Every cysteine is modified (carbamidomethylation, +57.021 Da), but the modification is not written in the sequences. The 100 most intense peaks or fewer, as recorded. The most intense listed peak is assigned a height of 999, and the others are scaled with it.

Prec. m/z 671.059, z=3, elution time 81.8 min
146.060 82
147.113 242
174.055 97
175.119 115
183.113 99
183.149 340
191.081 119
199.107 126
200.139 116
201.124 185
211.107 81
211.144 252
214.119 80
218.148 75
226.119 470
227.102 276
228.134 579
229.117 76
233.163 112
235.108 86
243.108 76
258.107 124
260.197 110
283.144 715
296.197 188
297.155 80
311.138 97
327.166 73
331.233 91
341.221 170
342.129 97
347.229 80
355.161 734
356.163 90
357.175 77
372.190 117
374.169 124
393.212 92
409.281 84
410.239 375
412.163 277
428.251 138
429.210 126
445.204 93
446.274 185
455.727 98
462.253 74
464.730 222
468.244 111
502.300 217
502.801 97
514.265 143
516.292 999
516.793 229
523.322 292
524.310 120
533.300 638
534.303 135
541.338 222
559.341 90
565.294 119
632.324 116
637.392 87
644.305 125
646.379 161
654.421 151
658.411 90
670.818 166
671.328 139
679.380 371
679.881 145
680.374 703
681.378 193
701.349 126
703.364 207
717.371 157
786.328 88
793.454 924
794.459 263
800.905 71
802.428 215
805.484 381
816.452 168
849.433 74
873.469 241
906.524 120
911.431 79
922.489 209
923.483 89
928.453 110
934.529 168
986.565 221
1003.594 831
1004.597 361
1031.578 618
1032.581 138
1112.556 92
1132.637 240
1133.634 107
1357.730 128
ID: LNISIIPQEPILFSASLR
Match confidence: 99%
Not ruled out: none found
Modifications: none
Calculated mass: 2010.1514 Da
Share of listed intensity explained: 45%
Bond coverage: 13 of 17
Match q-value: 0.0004
Protein match: Uncharacterized protein (PSYICH_LOCUS892, A0A9P0CGI8)
Species: Psylliodes chrysocephalus
Observed mass: 2010.155 Da
Stretches of unproven order: L1-N2, P7-Q8, A15-L17
Identified fragments: y(7) at 793.45, y(9) at 1003.59, internal-PQE at 355.16, y(6) at 680.37, y(5) at 533.30, b(2) at 228.13, b(4)-H2O at 410.24, y(12)++ at 679.38, y(9) iso1 at 1004.60, b(5)-H2O at 523.32, y(7) iso1 at 794.46, y(10) at 1132.64, b(5) at 541.34, y(9)-NH3 at 986.57, y(9)++ at 502.30, y(6) iso1 at 681.38, y(4) at 446.27, b(3) at 341.22, b(6) at 654.42, y(12)++ iso1 at 679.88, b(4) at 428.25, y(5) iso1 at 534.30, y(12) at 1357.73, y(8) at 906.52, b(5)-NH3 at 524.31, internal-PQEPI at 565.29, a(2) at 200.14, y(1) at 175.12, internal-IPQE at 468.24, y(10) iso1 at 1133.63, y(9)++ iso1 at 502.80, internal-PQE iso1 at 356.16, b(6)-NH3 at 637.39, b(2)-NH3 at 211.11

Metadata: The origin of the sample is Psylliodes chrysocephalus. The sample: material: whole body, adult females (pool of 4). Cleavage enzyme: trypsin. Instrument = Q Exactive; fragmentation = HCD.